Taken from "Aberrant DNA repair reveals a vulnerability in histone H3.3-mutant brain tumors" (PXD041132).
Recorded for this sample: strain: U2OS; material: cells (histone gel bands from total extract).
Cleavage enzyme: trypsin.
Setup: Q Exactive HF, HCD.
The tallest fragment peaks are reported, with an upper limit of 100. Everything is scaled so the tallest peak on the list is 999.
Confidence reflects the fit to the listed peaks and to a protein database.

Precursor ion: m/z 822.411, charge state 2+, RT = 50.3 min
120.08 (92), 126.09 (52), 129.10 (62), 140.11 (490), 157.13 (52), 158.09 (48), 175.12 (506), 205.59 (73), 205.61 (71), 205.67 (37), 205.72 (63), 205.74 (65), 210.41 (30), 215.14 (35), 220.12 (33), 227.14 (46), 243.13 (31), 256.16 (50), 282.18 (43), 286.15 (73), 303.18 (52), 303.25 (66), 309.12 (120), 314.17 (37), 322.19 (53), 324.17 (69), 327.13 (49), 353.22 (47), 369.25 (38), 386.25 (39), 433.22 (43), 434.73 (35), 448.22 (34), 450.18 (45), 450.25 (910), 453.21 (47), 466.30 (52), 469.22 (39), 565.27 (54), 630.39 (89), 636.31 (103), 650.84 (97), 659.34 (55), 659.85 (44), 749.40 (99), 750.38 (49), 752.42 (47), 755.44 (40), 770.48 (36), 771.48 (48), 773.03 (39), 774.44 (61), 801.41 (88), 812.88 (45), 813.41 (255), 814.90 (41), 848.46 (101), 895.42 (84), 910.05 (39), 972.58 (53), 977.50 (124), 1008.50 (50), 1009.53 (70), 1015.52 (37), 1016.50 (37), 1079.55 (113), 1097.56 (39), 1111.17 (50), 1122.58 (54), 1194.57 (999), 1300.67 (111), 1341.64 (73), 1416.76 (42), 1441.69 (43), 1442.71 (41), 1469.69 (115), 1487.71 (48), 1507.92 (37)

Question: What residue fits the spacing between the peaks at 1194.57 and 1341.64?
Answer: The spacing of 147.07 matches phenylalanine (F), whose residue mass is 147.07.

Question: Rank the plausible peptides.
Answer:
- [-17.0265]-QSQPSREVLADFQR: 99%

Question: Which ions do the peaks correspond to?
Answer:
- y1, 175.12
- y2, 303.18
- y3, 450.25
- y4, 565.27
- y5, 636.31
- y6, 749.40
- y7, 848.46
- y8, 977.50
- y11(2+), 659.34
- b3, 327.13
- b8, 895.42
- b8(2+), 448.22
- b9, 1008.50
- b10, 1079.55
- b11, 1194.57
- b12, 1341.64
- b13, 1469.69
- y1-17, 158.09
- y2-17, 286.15
- y3-17, 433.22
- y11-17, 1300.67
- y11-17(2+), 650.84
- b3-18, 309.12
- precursor-18(2+), 813.41
- immonium F, 120.08